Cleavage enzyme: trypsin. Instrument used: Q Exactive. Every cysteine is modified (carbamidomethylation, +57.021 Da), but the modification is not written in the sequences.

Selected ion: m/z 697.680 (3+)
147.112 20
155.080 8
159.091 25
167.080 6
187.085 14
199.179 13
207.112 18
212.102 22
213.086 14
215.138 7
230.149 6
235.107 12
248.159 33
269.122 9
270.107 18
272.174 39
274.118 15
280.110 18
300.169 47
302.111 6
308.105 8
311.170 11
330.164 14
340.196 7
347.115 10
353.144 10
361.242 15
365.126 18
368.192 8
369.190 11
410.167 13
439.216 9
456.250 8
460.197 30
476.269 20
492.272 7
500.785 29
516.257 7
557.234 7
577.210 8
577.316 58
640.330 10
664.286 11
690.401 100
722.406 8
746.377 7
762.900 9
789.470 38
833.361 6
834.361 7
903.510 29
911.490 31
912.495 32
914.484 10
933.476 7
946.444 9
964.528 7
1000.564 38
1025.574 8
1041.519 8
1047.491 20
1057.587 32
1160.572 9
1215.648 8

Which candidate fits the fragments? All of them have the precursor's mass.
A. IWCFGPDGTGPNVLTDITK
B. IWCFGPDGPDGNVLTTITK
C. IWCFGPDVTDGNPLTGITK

A fits best. Number of matched b and y ions: 15 for A, 7 for B and 7 for C.

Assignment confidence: firm
Labelled peaks: [(147.112, "y1+"), (155.080, "internal GP"), (159.091, "imm W"), (212.102, "internal PN"), (213.086, "internal PD"), (215.138, "internal LT"), (230.149, "y2-H2O+"), (248.159, "y2+"), (269.122, "internal GPN"), (270.107, "internal GPD"), (272.174, "a2+"), (280.110, "internal CF-CO"), (300.169, "b2+"), (308.105, "internal CF"), (311.170, "internal PNV"), (330.164, "internal LTD"), (347.115, "internal WC"), (361.242, "y3+"), (365.126, "internal CFG"), (368.192, "internal GPNV"), (460.197, "b3+"), (476.269, "y4+"), (492.272, "y9-NH3++"), (500.785, "y9++"), (577.316, "y5+"), (640.330, "internal PNVLTD"), (664.286, "b5+"), (690.401, "y6+"), (789.470, "y7+"), (903.510, "y8+"), (1000.564, "y9+"), (1057.587, "y10+"), (1215.648, "y12+")]